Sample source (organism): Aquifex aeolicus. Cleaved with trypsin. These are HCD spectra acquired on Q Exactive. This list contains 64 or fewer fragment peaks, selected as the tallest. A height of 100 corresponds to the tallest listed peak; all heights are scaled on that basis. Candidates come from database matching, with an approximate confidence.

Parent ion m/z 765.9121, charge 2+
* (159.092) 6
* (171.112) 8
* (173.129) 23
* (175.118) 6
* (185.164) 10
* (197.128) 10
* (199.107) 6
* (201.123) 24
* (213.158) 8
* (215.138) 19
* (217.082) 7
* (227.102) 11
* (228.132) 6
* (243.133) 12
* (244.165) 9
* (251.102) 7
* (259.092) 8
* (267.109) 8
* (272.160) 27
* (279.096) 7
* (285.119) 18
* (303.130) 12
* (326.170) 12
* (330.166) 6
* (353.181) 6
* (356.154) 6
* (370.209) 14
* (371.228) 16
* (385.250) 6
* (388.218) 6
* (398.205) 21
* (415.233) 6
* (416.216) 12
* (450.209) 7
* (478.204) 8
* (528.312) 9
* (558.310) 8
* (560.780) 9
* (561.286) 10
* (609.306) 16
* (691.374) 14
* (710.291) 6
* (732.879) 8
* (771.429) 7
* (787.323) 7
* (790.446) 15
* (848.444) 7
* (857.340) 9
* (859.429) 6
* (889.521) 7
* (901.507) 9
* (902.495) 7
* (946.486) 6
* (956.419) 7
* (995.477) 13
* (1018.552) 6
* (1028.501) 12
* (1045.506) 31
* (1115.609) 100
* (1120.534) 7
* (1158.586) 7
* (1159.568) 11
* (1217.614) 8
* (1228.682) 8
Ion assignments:
ion	m/z
y2 +PK	244.17
y4 +GN	415.23
y5 +L	528.31
y6 +Y	691.37
y7 +V	790.45
y8 +V	889.52
y9 +E	1018.55
y10 +P	1115.61
y10++	558.31
y11 +L	1228.68
b4	303.13
b5 +L	416.22
b4-H2O	285.12
b5-H2O	398.21
a5	388.22
internal-GTL	272.16
internal-PEV	326.17
Leading candidate: GSGTLPEVVYLGNPK - 99%
Chemical formula: C69H111N17O22 | Monoisotopic mass: 1529.8090 Da | Matched intensity: 38% | Bond coverage: 9 of 14 | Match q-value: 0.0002 | Protein: Uncharacterized protein (aq_1151, O67220) | Protein positions: 219-233 | Species: Aquifex aeolicus | Measured neutral mass: 1529.810 Da | Order not fixed by the main ion series: G1-T4, G12-N13, P14-K15